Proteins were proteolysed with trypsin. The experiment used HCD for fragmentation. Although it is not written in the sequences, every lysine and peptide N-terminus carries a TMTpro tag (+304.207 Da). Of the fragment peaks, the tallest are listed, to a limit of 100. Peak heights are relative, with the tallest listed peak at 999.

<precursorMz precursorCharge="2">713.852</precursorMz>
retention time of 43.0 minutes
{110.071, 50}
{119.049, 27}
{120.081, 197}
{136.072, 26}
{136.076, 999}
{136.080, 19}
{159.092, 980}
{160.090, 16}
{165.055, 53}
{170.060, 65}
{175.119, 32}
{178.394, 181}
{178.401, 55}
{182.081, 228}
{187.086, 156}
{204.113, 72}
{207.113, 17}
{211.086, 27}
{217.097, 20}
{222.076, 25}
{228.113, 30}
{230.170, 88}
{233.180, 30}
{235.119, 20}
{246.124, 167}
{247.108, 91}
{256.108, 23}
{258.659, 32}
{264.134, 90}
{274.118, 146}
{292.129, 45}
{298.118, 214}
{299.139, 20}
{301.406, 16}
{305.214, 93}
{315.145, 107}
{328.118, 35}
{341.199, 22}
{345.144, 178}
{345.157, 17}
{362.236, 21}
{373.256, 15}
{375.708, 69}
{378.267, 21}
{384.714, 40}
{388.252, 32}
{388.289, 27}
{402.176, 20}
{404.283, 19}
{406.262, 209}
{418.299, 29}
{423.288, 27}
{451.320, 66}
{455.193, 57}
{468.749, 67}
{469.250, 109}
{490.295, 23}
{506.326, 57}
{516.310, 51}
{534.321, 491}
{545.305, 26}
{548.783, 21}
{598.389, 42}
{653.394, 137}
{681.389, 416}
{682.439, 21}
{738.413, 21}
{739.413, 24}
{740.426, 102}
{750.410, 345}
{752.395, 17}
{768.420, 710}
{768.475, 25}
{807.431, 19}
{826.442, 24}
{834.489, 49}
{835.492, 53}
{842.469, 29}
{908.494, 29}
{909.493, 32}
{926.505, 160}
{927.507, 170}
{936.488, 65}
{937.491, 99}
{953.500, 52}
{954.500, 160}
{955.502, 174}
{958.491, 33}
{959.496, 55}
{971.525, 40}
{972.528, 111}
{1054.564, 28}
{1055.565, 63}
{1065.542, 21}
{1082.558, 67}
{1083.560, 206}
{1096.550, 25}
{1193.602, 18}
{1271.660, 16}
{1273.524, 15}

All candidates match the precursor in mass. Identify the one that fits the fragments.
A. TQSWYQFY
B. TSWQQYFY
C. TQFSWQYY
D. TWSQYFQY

C. Ion matches (b and y): 4 for A, 3 for B, 8 for C and 3 for D.

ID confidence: 0.99
Matched peaks:
y1 182.08
y2 345.14
b1 406.26
b2 534.32
b3 681.39
b4 768.42
b5 954.50
b6 1082.56
y3-H2O 455.19
b2-H2O 516.31
b4-H2O 750.41
b5-H2O 936.49
a1 378.27
a2 506.33
a3 653.39
a4 740.43
a5 926.51
a6 1054.56
internal SW-CO 246.12
internal SW-H2O 256.11
internal QY-CO 264.13
internal SW 274.12
internal QY 292.13
internal WQ 315.15
internal SWQ 402.18
imm(F) 120.08
imm(Y) 136.08
imm(W) 159.09
tag ion 305.21
a5 isotope 927.51
b5 isotope 955.50